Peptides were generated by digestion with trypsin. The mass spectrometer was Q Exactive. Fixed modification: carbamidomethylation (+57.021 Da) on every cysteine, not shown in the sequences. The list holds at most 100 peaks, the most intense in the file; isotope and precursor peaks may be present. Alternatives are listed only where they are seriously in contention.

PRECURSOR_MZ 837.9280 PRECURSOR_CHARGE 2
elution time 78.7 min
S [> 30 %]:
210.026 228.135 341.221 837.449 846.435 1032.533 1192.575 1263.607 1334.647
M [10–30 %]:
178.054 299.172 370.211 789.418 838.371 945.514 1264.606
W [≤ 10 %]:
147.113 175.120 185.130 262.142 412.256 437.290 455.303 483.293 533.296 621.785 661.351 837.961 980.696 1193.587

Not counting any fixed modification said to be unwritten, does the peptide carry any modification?
No, none.

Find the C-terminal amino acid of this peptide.
K, that is, lysine.

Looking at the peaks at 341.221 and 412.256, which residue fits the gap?
A gap of 71.035 fits alanine (A), residue mass 71.037.

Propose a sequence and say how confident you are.
LNIAACSVGGAQSALDK [very strong]

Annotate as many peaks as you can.
y1 = 147.113; int(IA) = 185.130; b2 = 228.135; y2 = 262.142; int(NIA) = 299.172; b3 = 341.221; int(NIAA) = 370.211; b4 = 412.256; a5 = 455.303; b5 = 483.293; y5 = 533.296; y6 = 661.351; y8 = 789.418; y9 = 846.435; y10 = 945.514; y11 = 1032.533; y12 = 1192.575; y12 isotope = 1193.587; y13 = 1263.607; y13 isotope = 1264.606; y14 = 1334.647

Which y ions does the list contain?
y1, y2, y5, y6, y8, y9, y10, y11, y12, y13 and y14.

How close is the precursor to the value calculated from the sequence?
+0.5 ppm, based on a calculated m/z of 837.9276.

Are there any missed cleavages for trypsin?
No, none.